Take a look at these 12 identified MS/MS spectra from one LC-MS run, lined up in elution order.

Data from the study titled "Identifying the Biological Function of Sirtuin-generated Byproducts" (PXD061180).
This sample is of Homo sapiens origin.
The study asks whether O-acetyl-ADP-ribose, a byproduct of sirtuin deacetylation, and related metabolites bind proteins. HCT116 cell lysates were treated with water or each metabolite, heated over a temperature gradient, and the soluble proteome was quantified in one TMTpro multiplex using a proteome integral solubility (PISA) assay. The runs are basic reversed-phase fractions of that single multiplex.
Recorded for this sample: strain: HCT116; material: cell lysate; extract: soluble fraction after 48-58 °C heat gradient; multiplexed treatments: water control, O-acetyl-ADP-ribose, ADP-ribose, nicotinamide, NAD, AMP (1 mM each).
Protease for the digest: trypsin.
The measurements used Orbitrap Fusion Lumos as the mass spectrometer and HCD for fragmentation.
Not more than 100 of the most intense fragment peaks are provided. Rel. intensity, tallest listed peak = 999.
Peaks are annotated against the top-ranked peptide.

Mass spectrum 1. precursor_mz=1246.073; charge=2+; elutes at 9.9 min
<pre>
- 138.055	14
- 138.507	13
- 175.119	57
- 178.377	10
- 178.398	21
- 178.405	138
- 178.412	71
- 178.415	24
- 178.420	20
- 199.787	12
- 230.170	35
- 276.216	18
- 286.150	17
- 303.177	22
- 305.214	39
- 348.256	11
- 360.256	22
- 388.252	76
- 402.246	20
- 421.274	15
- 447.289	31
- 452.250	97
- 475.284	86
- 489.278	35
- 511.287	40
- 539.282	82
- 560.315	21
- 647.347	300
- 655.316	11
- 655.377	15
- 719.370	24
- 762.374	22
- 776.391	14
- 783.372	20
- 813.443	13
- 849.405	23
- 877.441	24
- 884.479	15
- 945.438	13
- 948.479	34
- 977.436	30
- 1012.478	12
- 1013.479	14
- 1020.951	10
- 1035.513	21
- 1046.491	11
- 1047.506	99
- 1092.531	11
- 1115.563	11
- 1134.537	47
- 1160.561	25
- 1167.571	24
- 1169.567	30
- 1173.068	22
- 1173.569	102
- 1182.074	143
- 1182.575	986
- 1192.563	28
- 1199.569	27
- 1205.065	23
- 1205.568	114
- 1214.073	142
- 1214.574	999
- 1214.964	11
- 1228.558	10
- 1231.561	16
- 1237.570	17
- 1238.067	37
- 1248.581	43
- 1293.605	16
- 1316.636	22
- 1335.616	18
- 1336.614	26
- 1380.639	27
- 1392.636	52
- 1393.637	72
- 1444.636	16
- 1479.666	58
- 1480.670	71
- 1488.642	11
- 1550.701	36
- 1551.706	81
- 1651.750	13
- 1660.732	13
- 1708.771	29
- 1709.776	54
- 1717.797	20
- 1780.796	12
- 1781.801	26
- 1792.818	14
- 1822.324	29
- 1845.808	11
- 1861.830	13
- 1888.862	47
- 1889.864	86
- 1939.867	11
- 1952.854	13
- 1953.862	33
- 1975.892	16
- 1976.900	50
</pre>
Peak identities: y1 at 175.119; y2 at 303.177; y3 at 402.246; y4 at 489.278; y5 at 560.315; y6 at 647.347; y7 at 762.374; y8 at 849.405; y10 at 1047.506; y11 at 1134.537; y12 at 1248.581; y13 at 1335.616; y14 at 1392.636; y15 at 1479.666; y16 at 1550.701; y17 at 1651.750; y18 at 1708.771; y20 at 1952.854; b1 at 452.250; b2 at 539.282; b4 at 783.372; b7 at 1012.478; b12 at 1444.636; y2-NH3 at 286.150; y12-NH3 at 1231.561; y20-CH4SO at 1888.862; y21-CH4SO at 1975.892; b2-CH4SO at 475.284; b4-CH4SO at 719.370; b5-CH4SO at 776.391; b6-CH4SO at 877.441; b7-CH4SO at 948.479; b8-CH4SO at 1035.513; b9-CH4SO at 1092.531; b11-CH4SO at 1293.605; b12-CH4SO at 1380.639; b16-CH4SO at 1780.796; a2 at 511.287; precursor-CH4SO^2+ at 1214.073; cleaved tag at 305.214; b7 iso1 at 1013.479; y13 iso1 at 1336.614; y14 iso1 at 1393.637; y15 iso1 at 1480.670; y18 iso1 at 1709.776; y20-CH4SO iso1 at 1889.864
Candidate: [TMTpro]-M[Oxidation]SPM[Oxidation]GTASGSNSPTSDSASVQR
Estimated confidence: near certain
Theoretical neutral mass: 2490.1287 Da | Backbone bonds with an ion: 19 of 21 | Protein: AN1-type zinc finger protein 5 (ZFAND5, O76080) | Neutral mass: 2490.131 Da

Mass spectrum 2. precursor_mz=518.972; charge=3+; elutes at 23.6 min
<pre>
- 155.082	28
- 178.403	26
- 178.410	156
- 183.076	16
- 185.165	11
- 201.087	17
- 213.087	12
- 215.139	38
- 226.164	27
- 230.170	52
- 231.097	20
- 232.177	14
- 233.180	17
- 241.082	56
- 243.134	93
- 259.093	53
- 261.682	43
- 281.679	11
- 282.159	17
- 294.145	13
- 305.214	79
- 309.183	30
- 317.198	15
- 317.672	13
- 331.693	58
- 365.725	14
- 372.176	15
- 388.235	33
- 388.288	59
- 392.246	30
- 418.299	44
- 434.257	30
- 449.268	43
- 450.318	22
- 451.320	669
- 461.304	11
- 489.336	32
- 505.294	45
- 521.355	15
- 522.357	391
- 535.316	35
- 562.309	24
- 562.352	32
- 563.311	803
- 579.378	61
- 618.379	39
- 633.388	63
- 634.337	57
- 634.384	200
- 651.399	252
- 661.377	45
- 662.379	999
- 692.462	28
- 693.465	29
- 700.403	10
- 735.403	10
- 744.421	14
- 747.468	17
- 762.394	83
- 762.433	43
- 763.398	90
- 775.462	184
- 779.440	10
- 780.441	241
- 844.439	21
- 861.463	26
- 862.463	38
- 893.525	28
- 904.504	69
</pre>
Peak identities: y1 at 451.320; y1^2+ at 226.164; y2 at 522.357; y2^2+ at 261.682; y3 at 651.399; y4 at 780.441; y5 at 893.525; b1 at 392.246; b2 at 449.268; b3 at 563.311; b4 at 662.379; b5 at 775.462; b6 at 904.504; y3-H2O at 633.388; y3-H2O^2+ at 317.198; y4-H2O at 762.433; a3 at 535.316; a4 at 634.384; a5 at 747.468; internal EA-H2O at 183.076; internal EA at 201.087; internal LE-CO at 215.139; internal EE-CO at 231.097; internal EE-H2O at 241.082; internal LE at 243.134; internal EE at 259.093; internal LEE at 372.176; cleaved tag at 305.214
Candidate: [TMTpro]-SGNVLEEAK[TMTpro]
Estimated confidence: near certain
Theoretical neutral mass: 1553.8910 Da | Backbone bonds with an ion: 8 of 8 | Protein: Tonsoku-like protein (TONSL, Q96HA7) | Neutral mass: 1553.894 Da

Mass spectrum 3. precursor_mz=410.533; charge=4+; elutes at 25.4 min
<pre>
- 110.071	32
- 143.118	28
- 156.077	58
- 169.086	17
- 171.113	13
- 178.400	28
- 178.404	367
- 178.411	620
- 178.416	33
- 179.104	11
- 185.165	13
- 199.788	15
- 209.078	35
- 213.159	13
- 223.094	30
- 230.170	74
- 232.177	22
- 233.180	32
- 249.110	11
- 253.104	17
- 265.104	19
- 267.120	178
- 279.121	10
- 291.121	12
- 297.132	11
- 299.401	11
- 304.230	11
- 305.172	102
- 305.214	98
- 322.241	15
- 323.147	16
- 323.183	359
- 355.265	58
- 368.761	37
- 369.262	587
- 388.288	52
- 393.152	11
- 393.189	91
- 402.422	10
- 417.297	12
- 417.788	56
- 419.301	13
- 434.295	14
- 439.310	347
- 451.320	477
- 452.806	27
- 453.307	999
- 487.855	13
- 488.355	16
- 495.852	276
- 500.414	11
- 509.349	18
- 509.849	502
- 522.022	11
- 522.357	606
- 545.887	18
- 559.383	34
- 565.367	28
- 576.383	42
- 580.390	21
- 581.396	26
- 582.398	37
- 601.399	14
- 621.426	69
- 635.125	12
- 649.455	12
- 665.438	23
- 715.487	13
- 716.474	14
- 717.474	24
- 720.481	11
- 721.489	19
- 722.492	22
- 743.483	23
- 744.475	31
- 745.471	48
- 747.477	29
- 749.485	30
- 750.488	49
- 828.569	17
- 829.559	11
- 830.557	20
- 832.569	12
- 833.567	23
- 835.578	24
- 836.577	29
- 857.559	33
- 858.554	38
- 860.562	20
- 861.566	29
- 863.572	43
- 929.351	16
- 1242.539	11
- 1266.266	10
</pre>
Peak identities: y1 at 451.320; y2 at 522.357; y3 at 621.426; b1^2+ at 369.262; b2^2+ at 417.788; b3^2+ at 453.307; b4^2+ at 509.849; b5^2+ at 559.383; y1-NH3 at 434.295; internal VA-CO at 143.118; internal VA at 171.113; internal LV-CO at 185.165; internal LV at 213.159; cleaved tag at 305.214
Candidate: [TMTpro]-K[TMTpro]PALVAK[TMTpro]
Estimated confidence: near certain
Theoretical neutral mass: 1638.1014 Da | Backbone bonds with an ion: 6 of 6 | Neutral mass: 1638.103 Da

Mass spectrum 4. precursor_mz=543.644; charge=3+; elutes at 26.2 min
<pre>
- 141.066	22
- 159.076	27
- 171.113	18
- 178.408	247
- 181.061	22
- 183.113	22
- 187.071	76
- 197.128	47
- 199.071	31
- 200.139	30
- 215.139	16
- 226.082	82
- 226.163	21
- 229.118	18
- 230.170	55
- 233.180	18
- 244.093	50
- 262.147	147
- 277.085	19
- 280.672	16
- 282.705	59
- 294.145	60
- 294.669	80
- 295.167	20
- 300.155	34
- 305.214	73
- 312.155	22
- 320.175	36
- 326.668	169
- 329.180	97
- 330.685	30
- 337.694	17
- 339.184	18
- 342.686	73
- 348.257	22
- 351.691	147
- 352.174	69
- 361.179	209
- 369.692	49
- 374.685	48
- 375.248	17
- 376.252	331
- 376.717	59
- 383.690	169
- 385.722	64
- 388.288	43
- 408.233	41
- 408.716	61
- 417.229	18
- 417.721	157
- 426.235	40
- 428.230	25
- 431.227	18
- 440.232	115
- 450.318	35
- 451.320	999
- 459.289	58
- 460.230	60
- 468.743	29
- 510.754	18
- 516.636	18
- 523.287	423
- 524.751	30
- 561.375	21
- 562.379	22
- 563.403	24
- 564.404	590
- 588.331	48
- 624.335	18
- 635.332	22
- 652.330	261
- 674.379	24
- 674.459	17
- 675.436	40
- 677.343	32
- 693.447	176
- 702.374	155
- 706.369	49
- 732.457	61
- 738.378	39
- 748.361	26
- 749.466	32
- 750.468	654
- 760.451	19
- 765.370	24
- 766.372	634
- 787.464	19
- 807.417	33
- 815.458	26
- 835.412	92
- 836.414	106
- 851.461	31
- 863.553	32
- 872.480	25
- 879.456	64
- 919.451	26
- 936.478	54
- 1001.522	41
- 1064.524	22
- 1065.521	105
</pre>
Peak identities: y1 at 451.320; y1^2+ at 226.163; y2 at 564.404; y2^2+ at 282.705; y3 at 693.447; y4 at 750.468; y5 at 863.553; b1 at 376.252; b2 at 523.287; b3 at 652.330; b4 at 766.372; b5 at 879.456; b6 at 936.478; b7 at 1065.521; y3-H2O at 675.436; y4-H2O at 732.457; b2-CH4SO at 459.289; b3-CH4SO at 588.331; b4-CH4SO at 702.374; b4-H2O at 748.361; b5-CH4SO at 815.458; b6-CH4SO at 872.480; b6-NH3 at 919.451; b7-CH4SO at 1001.522; a1 at 348.257; a3 at 624.335; a4 at 738.378; a5 at 851.461; internal GE-CO at 159.076; internal IG at 171.113; internal GE at 187.071; internal EN-H2O at 226.082; internal EN at 244.093; internal M[Oxidation]E at 277.085; internal IGE at 300.155; cleaved tag at 305.214
Candidate: [TMTpro]-AM[Oxidation]ENIGELK[TMTpro]
Estimated confidence: near certain
Theoretical neutral mass: 1627.9100 Da | Backbone bonds with an ion: 8 of 8 | Protein: Probable ATP-dependent RNA helicase DDX46 (DDX46, Q7L014) | Neutral mass: 1627.910 Da

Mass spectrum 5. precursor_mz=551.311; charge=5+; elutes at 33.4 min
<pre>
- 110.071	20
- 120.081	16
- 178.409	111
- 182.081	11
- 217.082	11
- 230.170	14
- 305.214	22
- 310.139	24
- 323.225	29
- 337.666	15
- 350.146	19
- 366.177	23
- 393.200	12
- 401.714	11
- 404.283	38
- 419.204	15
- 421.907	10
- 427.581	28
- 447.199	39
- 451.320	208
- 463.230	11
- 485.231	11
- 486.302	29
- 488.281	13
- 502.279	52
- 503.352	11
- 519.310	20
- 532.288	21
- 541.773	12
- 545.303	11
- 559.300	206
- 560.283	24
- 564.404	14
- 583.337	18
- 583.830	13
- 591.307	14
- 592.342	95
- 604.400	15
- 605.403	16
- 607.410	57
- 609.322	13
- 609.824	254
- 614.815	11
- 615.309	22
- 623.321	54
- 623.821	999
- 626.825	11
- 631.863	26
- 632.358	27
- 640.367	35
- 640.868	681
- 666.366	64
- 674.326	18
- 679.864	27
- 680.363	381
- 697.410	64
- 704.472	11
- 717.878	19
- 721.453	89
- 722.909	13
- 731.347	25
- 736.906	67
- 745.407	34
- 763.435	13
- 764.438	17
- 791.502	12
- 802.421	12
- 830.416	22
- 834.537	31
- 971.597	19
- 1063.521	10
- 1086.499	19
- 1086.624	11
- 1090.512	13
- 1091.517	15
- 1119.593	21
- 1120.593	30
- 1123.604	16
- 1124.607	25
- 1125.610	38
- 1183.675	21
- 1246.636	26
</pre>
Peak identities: y1 at 451.320; y3 at 607.410; y4 at 721.453; y5 at 834.537; y6 at 971.597; y6^2+ at 486.302; y7 at 1086.624; y8 at 1183.675; y8^2+ at 592.342; y9^2+ at 640.868; y9^3+ at 427.581; y10^2+ at 697.410; b1 at 404.283; b6^2+ at 502.279; b7^2+ at 559.300; b8 at 1246.636; b8^2+ at 623.821; b9^2+ at 680.363; b10^2+ at 736.906; y8-H2O^2+ at 583.337; y8-NH3^2+ at 583.830; y9-H2O^2+ at 631.863; y9-NH3^2+ at 632.358; b8-H2O^2+ at 614.815; b8-NH3^2+ at 615.309; internal PPD at 310.139; internal PDH at 350.146; internal DHL at 366.177; internal PPDH at 447.199; internal PDHL at 463.230; internal PPDHL at 560.283; internal PPDHLN at 674.326; immonium H at 110.071; cleaved tag at 305.214
Candidate: [TMTpro]-VANREENEILPPDHLNGVK[TMTpro]
Estimated confidence: near certain
Theoretical neutral mass: 2751.5165 Da | Backbone bonds with an ion: 13 of 18 | Protein: 45 kDa calcium-binding protein (SDF4, Q9BRK5) | Neutral mass: 2751.519 Da

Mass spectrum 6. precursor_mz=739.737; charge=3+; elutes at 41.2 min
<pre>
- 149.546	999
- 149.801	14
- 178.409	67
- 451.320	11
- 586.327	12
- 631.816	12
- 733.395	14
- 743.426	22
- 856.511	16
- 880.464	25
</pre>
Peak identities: y1 at 451.320; y3 at 743.426; y4 at 856.511; b3 at 586.327; b4 at 733.395; b5 at 880.464; b9^2+ at 631.816
Candidate: [TMTpro]-GSHFFPGNNVIYEK[TMTpro]
Estimated confidence: very likely
Theoretical neutral mass: 2216.1875 Da | Backbone bonds with an ion: 7 of 13 | Protein: Protein POF1B (POF1B, Q8WVV4) | Neutral mass: 2216.189 Da

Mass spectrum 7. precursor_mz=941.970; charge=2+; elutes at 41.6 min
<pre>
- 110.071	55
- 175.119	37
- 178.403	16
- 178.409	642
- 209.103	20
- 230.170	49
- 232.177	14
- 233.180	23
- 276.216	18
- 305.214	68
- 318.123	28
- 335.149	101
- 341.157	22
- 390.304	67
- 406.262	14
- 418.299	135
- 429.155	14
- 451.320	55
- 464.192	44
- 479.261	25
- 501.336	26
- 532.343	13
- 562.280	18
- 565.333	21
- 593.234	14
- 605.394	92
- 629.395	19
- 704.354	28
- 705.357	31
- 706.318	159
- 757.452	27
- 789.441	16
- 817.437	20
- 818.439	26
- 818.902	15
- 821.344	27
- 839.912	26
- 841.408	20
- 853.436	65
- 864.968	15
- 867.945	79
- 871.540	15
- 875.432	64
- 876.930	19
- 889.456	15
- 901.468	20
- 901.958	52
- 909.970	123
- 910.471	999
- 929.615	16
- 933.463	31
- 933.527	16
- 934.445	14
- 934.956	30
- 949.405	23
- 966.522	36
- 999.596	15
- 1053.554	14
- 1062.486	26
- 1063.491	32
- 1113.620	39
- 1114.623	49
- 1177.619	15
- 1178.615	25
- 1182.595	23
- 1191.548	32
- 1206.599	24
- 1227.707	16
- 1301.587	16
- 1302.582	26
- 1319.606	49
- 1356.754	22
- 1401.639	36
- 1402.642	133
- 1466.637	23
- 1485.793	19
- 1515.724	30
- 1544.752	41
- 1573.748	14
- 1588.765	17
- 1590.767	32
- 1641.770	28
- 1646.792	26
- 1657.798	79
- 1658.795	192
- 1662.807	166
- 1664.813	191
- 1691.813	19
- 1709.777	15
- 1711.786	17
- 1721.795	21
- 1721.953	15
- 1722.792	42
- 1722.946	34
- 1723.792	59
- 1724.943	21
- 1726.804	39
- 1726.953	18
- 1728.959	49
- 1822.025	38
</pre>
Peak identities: y1 at 175.119; y2 at 335.149; y3 at 464.192; y4 at 593.234; y5 at 706.318; y6 at 821.344; y7 at 949.405; y8 at 1062.486; b1 at 418.299; b2 at 565.333; b7 at 1177.619; y2-NH3 at 318.123; y10-NH3 at 1301.587; y11-CH4SO at 1401.639; b2-CH4SO at 501.336; b3-CH4SO at 629.395; b4-CH4SO at 757.452; b7-CH4SO at 1113.620; a1 at 390.304; precursor-CH4SO^2+ at 909.970; precursor-NH3^2+ at 933.463; cleaved tag at 305.214; y8 iso1 at 1063.491; b7-CH4SO iso1 at 1114.623
Candidate: [TMTpro]-LM[Oxidation]QQLQDLEEC[Carbamidomethyl]R
Estimated confidence: very likely
Theoretical neutral mass: 1881.9249 Da | Backbone bonds with an ion: 10 of 11 | Protein: Protein LZIC (LZIC, Q8WZA0) | Neutral mass: 1881.925 Da

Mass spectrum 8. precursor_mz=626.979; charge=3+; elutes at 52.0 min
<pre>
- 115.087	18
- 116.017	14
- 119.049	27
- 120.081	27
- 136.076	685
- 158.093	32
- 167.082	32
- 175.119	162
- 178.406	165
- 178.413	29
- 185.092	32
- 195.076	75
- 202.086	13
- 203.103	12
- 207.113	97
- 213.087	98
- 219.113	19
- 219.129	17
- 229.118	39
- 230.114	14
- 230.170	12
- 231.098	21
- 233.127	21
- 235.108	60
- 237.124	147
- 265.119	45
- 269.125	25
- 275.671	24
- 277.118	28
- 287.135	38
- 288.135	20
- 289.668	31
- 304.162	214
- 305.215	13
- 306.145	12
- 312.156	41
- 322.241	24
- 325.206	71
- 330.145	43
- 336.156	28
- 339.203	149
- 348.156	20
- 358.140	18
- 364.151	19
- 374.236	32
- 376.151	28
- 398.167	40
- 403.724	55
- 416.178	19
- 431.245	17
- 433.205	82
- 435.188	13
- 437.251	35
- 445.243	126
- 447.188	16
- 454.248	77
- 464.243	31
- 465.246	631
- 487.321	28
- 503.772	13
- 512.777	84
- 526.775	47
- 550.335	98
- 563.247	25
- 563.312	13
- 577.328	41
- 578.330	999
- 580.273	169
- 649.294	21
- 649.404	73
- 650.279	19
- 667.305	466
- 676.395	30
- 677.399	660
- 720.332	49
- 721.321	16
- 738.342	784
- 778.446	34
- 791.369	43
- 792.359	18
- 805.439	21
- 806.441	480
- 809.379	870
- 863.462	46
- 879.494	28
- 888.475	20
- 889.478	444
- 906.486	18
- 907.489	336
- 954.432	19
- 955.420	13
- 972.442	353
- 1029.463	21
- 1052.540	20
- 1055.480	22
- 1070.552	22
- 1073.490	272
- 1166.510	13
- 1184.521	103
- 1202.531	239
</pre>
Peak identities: y1 at 175.119; y2 at 304.162; y3 at 433.205; y4 at 580.273; y5 at 667.305; y6 at 738.342; y7 at 809.379; y8 at 972.442; y9 at 1073.490; y10 at 1202.531; b1 at 465.246; b2 at 578.330; b3 at 677.399; b4 at 806.441; b5 at 907.489; b6 at 1070.552; y1-NH3 at 158.093; y2-NH3 at 287.135; y3-NH3 at 416.178; y4-NH3 at 563.247; y5-H2O at 649.294; y5-NH3 at 650.279; y6-H2O at 720.332; y6-NH3 at 721.321; y7-H2O at 791.369; y7-NH3 at 792.359; y8-H2O at 954.432; y8-NH3 at 955.420; y9-H2O at 1055.480; y10-H2O at 1184.521; b5-H2O at 889.478; b6-H2O at 1052.540; a1 at 437.251; a2 at 550.335; a3 at 649.404; a4 at 778.446; a5 at 879.494; internal ET-CO at 203.103; internal YA-CO at 207.113; internal ET-H2O at 213.087; internal VE at 229.118; internal AAS at 230.114; internal ET at 231.098; internal YA at 235.108; internal TY-CO at 237.124; internal TY at 265.119; internal FE at 277.118; internal YAA at 306.145; internal TYA at 336.156; internal SFE at 364.151; internal ASFE at 435.188; immonium F at 120.081; immonium Y at 136.076; cleaved tag at 305.215
Candidate: [TMTpro]-C[Carbamidomethyl]LVETYAASFEER
Estimated confidence: near certain
Theoretical neutral mass: 1877.9154 Da | Backbone bonds with an ion: 12 of 12 | Protein: tRNA:m(4)X modification enzyme TRM13 homolog (TRMT13, Q9NUP7) | Neutral mass: 1877.915 Da

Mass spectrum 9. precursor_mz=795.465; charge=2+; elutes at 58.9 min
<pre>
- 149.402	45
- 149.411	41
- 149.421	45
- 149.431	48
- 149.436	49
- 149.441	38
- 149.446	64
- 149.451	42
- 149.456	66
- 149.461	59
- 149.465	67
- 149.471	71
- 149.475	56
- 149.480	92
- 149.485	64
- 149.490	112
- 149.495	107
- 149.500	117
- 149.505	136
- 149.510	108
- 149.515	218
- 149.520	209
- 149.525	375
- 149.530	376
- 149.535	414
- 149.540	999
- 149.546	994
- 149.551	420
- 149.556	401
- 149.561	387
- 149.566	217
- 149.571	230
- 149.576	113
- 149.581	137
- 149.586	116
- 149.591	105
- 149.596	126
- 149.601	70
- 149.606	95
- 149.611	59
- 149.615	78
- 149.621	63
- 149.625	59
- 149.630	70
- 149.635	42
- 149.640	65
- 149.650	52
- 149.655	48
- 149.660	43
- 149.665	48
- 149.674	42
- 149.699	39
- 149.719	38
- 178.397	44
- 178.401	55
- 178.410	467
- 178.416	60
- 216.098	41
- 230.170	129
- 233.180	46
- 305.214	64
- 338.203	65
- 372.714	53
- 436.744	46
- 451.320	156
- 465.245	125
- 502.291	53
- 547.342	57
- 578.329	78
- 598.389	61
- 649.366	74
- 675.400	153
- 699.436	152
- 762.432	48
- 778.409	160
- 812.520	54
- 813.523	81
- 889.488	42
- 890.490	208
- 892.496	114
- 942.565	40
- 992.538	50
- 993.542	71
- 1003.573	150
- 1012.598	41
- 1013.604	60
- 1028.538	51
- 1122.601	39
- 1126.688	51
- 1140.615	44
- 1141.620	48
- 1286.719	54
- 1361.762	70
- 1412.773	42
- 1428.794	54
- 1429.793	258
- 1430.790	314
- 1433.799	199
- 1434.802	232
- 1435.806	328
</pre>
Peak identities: y1 at 451.320; y2 at 598.389; y3 at 699.436; y4 at 812.520; y6 at 1012.598; b1 at 465.245; b2 at 578.329; b3 at 649.366; b4 at 778.409; b6 at 992.538; cleaved tag at 305.214
Candidate: [TMTpro]-C[Carbamidomethyl]LAEITFK[TMTpro]
Estimated confidence: very likely
Theoretical neutral mass: 1588.9144 Da | Backbone bonds with an ion: 7 of 7 | Protein: Splicing factor YJU2 (YJU2, Q9BW85) | Neutral mass: 1588.915 Da

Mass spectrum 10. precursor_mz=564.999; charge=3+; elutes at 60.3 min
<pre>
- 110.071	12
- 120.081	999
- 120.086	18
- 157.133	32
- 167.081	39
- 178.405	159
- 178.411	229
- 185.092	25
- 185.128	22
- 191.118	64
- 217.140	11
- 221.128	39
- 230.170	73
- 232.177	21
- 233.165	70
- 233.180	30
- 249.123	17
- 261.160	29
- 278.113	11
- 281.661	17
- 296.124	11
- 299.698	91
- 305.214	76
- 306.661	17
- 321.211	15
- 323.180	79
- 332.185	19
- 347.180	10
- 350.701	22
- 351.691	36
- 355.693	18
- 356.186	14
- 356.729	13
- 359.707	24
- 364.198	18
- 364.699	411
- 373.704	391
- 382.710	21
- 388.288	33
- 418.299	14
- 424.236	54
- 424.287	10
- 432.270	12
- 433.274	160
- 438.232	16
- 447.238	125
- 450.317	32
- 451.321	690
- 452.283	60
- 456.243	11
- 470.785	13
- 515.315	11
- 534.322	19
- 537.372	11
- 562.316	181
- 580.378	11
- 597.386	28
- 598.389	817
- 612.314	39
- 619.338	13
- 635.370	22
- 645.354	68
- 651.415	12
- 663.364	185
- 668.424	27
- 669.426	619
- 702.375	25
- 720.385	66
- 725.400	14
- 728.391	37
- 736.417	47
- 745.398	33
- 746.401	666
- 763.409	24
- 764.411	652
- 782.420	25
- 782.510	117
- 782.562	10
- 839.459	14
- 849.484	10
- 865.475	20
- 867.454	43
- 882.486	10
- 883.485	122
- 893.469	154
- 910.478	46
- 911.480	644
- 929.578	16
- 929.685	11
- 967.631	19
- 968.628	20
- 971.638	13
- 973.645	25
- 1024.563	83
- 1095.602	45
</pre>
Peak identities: y1 at 451.321; y2 at 598.389; y2^2+ at 299.698; y3 at 669.426; y4 at 782.510; y5 at 929.578; b1 at 433.274; b2 at 562.316; b3 at 663.364; b4 at 764.411; b5 at 911.480; b6 at 1024.563; b7 at 1095.602; y2-H2O at 580.378; y3-H2O at 651.415; b3-H2O at 645.354; b4-H2O at 746.401; b5-H2O at 893.469; a2 at 534.322; a3 at 635.370; a4 at 736.417; a5 at 883.485; internal LA-CO at 157.133; internal LA at 185.128; internal TF-CO at 221.128; internal FL-CO at 233.165; internal TF at 249.123; internal FL at 261.160; immonium F at 120.081; cleaved tag at 305.214
Candidate: [TMTpro]-QETTFLAFK[TMTpro]
Estimated confidence: near certain
Theoretical neutral mass: 1691.9744 Da | Backbone bonds with an ion: 8 of 8 | Protein: Integrator complex subunit 12 (INTS12, Q96CB8) | Neutral mass: 1691.975 Da

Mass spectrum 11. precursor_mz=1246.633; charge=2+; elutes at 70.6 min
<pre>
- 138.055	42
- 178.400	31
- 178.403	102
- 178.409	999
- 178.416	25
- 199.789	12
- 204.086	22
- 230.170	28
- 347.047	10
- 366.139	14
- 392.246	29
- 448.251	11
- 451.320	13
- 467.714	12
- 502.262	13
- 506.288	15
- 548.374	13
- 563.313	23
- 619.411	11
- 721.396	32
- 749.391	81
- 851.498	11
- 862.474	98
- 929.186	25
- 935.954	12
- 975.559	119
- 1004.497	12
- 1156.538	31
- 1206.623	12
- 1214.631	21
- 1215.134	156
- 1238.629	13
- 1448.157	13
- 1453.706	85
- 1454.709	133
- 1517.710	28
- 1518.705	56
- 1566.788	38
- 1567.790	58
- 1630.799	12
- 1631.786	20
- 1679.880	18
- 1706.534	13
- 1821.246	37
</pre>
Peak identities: y4 at 448.251; y13 at 1517.710; y14 at 1630.799; b1 at 392.246; b2 at 506.288; b3 at 563.313; b4 at 749.391; b5 at 862.474; b6 at 975.559; y10-CH4SO at 1156.538; y13-CH4SO at 1453.706; y14-CH4SO at 1566.788; y15-CH4SO at 1679.880; a4 at 721.396; precursor-CH4SO^2+ at 1214.631; y13-CH4SO iso1 at 1454.709; y14-CH4SO iso1 at 1567.790
Candidate: [TMTpro]-SNGWILPTVYQGM[Oxidation]YNATTR
Estimated confidence: very likely
Theoretical neutral mass: 2491.2490 Da | Backbone bonds with an ion: 7 of 18 | Protein: Aflatoxin B1 aldehyde reductase member 2 (AKR7A2, O43488) | Neutral mass: 2491.251 Da

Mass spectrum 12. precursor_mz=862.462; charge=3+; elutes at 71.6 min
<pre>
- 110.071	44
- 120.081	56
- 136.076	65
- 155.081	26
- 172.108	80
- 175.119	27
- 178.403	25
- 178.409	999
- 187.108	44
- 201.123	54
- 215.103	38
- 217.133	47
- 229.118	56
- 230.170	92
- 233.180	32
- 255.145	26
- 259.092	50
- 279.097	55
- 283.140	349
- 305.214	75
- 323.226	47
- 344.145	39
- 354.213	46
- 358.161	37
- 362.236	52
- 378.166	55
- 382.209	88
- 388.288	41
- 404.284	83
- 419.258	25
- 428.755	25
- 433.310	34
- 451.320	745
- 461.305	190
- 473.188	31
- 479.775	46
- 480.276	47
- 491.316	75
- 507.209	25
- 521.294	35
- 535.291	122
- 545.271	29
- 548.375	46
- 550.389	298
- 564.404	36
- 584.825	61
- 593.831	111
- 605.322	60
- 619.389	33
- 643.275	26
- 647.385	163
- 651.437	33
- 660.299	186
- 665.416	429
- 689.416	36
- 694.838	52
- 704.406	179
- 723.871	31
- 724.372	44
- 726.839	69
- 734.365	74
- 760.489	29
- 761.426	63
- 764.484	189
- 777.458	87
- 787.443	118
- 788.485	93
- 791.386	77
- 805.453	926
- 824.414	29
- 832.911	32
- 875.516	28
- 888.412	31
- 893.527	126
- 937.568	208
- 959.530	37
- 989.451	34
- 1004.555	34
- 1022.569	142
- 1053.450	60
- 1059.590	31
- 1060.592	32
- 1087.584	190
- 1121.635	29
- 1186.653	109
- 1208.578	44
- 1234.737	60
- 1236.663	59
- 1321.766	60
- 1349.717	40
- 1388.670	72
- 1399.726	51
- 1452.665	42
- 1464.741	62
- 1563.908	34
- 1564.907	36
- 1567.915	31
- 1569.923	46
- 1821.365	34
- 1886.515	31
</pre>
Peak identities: y1 at 451.320; y2 at 550.389; y3 at 665.416; y4 at 764.484; y5 at 893.527; y6 at 1022.569; y7 at 1121.635; y8 at 1236.663; y9 at 1399.726; b1 at 362.236; b2 at 461.305; b3 at 647.385; b4 at 704.406; b5 at 805.453; b7 at 959.530; b8 at 1087.584; b9 at 1186.653; b10 at 1349.717; b11 at 1464.741; y5-H2O at 875.516; y6-H2O at 1004.555; b5-H2O at 787.443; a2 at 433.310; a3 at 619.389; a5 at 777.458; a8 at 1059.590; internal PG at 155.081; internal DV-CO at 187.108; internal VE-CO at 201.123; internal DV at 215.103; internal VE at 229.118; internal EE at 259.092; internal YD at 279.097; internal PGQ at 283.140; internal DVE at 344.145; internal VEE at 358.161; internal VYD at 378.166; internal PGQV at 382.209; internal DVEE at 473.188; internal YDVE at 507.209; internal PGQVY at 545.271; internal PGQVYD at 660.299; immonium Y at 136.076; cleaved tag at 305.214; a8 iso1 at 1060.592
Candidate: [TMTpro]-GVWGTPGQVYDVEEVDVK[TMTpro]
Estimated confidence: near certain
Theoretical neutral mass: 2584.3670 Da | Backbone bonds with an ion: 16 of 17 | Protein: Programmed cell death protein 4 (PDCD4, Q53EL6) | Neutral mass: 2584.364 Da